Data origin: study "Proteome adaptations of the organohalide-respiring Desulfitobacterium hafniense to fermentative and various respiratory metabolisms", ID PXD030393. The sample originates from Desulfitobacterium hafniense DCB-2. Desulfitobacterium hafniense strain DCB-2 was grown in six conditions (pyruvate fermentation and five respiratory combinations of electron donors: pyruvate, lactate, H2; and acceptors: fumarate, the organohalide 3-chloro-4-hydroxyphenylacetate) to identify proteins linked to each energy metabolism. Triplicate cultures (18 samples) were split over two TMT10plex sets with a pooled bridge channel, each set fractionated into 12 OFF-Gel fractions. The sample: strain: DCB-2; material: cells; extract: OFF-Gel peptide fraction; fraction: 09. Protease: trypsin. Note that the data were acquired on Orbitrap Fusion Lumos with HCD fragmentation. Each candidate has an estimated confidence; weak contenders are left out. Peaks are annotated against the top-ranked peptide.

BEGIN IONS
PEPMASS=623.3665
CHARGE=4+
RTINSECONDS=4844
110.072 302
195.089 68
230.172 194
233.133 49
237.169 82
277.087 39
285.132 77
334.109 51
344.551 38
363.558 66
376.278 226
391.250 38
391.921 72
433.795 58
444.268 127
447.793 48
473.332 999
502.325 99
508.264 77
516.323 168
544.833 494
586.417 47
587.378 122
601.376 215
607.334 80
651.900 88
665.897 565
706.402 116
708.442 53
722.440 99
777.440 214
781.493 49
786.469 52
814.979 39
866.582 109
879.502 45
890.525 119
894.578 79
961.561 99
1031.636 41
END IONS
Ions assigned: 376.278 (y1+); 473.332 (y2+); 237.169 (y2++); 586.417 (y3+); 781.493 (b5+); 391.250 (b5++); 894.578 (b6+); 447.793 (b6++); 1031.636 (b7+); 516.323 (b7++); 344.551 (b7+++); 544.833 (b8++); 363.558 (b8+++); 601.376 (b9++); 665.897 (b10++); 444.268 (b10+++); 722.440 (b11++); 786.469 (b12++); 814.979 (b13++); 879.502 (b14++); 866.582 (a6+); 195.089 (internal HG); 277.087 (internal EM[+15.9949]); 334.109 (internal GEM[+15.9949]); 110.072 (imm H); 230.172 (intact tag)
Peptide: [+229.1629]-VRPAQLHGIEIQGEM[+15.9949]IPK[+229.1629] (secure)
Elemental formula: C105[13C]8H190N28[15N]2O30S
Calculated monoisotopic mass: 2489.4194 Da
Precursor mass error: +7.0 ppm
Bond coverage: 13 of 17
From protein: 3-phosphoshikimate 1-carboxyvinyltransferase (aroA, B8G2R0)
Protein's organism: Desulfitobacterium hafniense